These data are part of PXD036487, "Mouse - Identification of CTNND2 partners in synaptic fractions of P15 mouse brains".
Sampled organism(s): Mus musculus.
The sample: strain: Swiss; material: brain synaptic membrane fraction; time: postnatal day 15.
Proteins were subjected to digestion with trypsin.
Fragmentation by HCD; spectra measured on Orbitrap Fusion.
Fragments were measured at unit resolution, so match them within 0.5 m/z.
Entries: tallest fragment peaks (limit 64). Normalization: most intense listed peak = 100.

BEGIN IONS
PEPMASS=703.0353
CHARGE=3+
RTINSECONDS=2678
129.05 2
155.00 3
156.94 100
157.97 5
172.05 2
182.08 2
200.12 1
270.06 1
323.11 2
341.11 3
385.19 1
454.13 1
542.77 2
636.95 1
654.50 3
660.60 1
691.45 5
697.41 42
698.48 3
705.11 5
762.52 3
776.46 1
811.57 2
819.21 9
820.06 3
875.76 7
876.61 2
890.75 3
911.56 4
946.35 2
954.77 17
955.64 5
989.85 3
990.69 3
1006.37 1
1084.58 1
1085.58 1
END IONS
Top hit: QASALIDRPAPFFERSSSK
Probability correct: 90%
Mods: none
Chemical formula: C93H147N27O29
Monoisotopic mass: 2106.0858 Da
Precursor error: -0.8 ppm
Cleavages seen: 7 of 18
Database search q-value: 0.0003
Protein's organism: Mus musculus
Residues the ladder does not order: S3-A4, R8-A10, P11-K19
Annotation: y9 1084.58; y12++ 705.11; y13++ 762.52; y14++ 819.21; y15++ 875.76; y17++ 954.77; y18++ 989.85; b2 200.12; b4-NH3 341.11; a2 172.05; parent-H2O+++ 697.41